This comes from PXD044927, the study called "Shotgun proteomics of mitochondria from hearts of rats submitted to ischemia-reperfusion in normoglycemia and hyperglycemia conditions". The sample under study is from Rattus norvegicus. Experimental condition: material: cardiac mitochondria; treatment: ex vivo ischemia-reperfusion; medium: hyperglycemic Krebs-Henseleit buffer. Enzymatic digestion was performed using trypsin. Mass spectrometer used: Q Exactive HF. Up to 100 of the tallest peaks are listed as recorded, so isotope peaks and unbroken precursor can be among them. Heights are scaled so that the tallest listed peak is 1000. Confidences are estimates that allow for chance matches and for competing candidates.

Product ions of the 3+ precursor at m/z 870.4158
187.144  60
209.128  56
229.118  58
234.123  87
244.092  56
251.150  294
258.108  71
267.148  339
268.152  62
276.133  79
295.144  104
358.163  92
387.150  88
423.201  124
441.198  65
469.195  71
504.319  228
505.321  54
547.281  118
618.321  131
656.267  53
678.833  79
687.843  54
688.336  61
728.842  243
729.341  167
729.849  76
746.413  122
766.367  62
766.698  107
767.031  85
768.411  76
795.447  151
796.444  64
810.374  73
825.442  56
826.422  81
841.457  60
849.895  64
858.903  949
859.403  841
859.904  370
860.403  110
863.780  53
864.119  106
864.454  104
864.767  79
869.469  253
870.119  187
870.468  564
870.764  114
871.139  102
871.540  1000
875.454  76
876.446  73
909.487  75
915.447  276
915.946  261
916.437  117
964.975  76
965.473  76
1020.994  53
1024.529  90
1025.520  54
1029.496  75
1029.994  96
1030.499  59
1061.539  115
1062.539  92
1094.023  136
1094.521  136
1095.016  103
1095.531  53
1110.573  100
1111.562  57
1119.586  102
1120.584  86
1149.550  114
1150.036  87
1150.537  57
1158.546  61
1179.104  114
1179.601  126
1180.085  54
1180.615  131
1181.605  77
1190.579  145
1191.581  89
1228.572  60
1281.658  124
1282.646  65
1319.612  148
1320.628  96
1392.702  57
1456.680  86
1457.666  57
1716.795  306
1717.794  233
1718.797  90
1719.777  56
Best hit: FFQEEVIPYHEEWEKAGEVSR (99%)
Bonds covered: 15 of 20; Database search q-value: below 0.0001; Protein: Long-chain specific acyl-CoA dehydrogenase, mitochondrial (Acadl, P15650); Protein positions: 67-87; Taxon: Rattus norvegicus; Measured neutral mass: 2608.226 Da
Ions assigned:
547.281	y5
618.321	y6
746.413	y7
875.454	y8
1061.539	y9
1190.579	y10
1319.612	y11
1456.680	y12
728.842	y12 2+
810.374	y13 2+
1716.795	y14
858.903	y14 2+
915.447	y15 2+
964.975	y16 2+
1029.496	y17 2+
1094.023	y18 2+
295.144	b2
423.201	b3
849.895	y14-H2O 2+
1020.994	y17-NH3 2+
1149.550	y19-NH3 2+
267.148	a2
229.118	internal EV
258.108	internal QE
276.133	internal FQ
358.163	internal EEV
387.150	internal QEE
656.267	internal PYHEE
268.152	a2 M+1
729.341	y12 2+ M+1
729.849	y12 2+ M+2
859.403	y14 2+ M+1
859.904	y14 2+ M+2
860.403	y14 2+ M+3
915.946	y15 2+ M+1
965.473	y16 2+ M+1
1029.994	y17 2+ M+1
1030.499	y17 2+ M+2
1062.539	y9 M+1
1094.521	y18 2+ M+1
1095.016	y18 2+ M+2
1191.581	y10 M+1
1717.794	y14 M+1
1718.797	y14 M+2